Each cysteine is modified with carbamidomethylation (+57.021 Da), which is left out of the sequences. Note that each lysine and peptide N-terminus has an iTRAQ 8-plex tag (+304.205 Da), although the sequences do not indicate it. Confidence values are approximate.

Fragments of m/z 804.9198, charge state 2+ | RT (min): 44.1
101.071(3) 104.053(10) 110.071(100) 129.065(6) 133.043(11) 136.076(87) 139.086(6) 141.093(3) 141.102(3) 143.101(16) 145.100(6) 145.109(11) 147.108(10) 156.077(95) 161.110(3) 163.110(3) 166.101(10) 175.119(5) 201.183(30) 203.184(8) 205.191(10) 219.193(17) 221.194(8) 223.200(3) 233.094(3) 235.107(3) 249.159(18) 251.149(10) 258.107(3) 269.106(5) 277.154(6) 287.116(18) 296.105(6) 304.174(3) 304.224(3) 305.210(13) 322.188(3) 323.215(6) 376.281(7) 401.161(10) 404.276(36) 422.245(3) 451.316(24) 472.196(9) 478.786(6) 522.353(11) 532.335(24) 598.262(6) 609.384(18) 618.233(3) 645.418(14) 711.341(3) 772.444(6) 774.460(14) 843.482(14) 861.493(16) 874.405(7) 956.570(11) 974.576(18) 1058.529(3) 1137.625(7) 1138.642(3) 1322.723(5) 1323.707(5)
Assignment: VQIESLYANMH
Confidence: confident
Modifications: only the fixed ones | Explained intensity: 64% | Cleavages seen: 10 of 10 | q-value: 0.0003 | Organism: Ctenopharyngodon idella | Neutral mass: 1607.825 Da | Order taken from the database: none
Labelled peaks: 101.07 [Imm-Q] | 104.05 [Imm-M] | 110.07 [Imm-H] | 136.08 [Imm-Y] | 156.08 [y1] | 235.11 [int. YA] | 249.16 [int. LY-CO] | 269.11 [y2-H2O] | 277.15 [int. LY] | 287.12 [y2] | 305.21 [cleaved tag] | 376.28 [a1] | 401.16 [y3] | 404.28 [b1] | 472.20 [y4] | 532.34 [b2] | 618.23 [y5-NH3] | 645.42 [b3] | 774.46 [b4] | 843.48 [b5-H2O] | 861.49 [b5] | 956.57 [b6-H2O] | 974.58 [b6] | 1137.63 [b7] | 1322.72 [b9]

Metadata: The digestion used trypsin. MS used: Q Exactive.